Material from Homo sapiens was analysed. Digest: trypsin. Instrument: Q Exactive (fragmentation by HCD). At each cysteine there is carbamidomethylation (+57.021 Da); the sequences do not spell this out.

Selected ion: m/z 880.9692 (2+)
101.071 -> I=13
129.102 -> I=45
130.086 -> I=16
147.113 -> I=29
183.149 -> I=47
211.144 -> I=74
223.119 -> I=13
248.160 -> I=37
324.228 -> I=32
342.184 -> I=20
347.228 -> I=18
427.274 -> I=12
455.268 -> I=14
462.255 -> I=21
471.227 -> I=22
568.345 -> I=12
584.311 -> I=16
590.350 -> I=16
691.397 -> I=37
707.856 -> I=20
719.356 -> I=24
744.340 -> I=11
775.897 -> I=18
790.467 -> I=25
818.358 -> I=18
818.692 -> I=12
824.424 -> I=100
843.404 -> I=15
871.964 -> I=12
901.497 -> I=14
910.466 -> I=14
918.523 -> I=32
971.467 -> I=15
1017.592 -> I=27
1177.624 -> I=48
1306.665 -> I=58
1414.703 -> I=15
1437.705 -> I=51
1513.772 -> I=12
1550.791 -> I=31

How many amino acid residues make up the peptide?
15 residues.

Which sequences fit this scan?
1) LPLMECVQVTKDVTK, high, 99%

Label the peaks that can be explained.
147.113 = y1+ | 248.160 = y2+ | 347.228 = y3+ | 462.255 = y4+ | 590.350 = y5+ | 691.397 = y6+ | 790.467 = y7+ | 918.523 = y8+ | 1017.592 = y9+ | 1177.624 = y10+ | 1306.665 = y11+ | 1437.705 = y12+ | 719.356 = y12++ | 1550.791 = y13+ | 775.897 = y13++ | 824.424 = y14++ | 211.144 = b2+ | 324.228 = b3+ | 455.268 = b4+ | 584.311 = b5+ | 744.340 = b6+ | 843.404 = b7+ | 971.467 = b8+ | 1414.703 = b12+ | 707.856 = b12++ | 1513.772 = b13+ | 129.102 = y1-H2O+ | 130.086 = y1-NH3+ | 901.497 = y8-NH3+ | 183.149 = a2+ | 427.274 = a4+ | 871.964 = parent-H2O++ | 342.184 = int(PLM) | 471.227 = int(PLME) | 101.071 = imm Q

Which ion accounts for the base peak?
It is y14++ at m/z 824.424: the last 14 residues (PLMECVQVTKDVTK), charge 2+.

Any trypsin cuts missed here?
Yes; the enzyme missed 1, after K11.

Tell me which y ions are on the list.
y1, y2, y3, y4, y5, y6, y7, y8, y9, y10, y11, y12, y13 and y14.

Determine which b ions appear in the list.
b2, b3, b4, b5, b6, b7, b8, b12 and b13.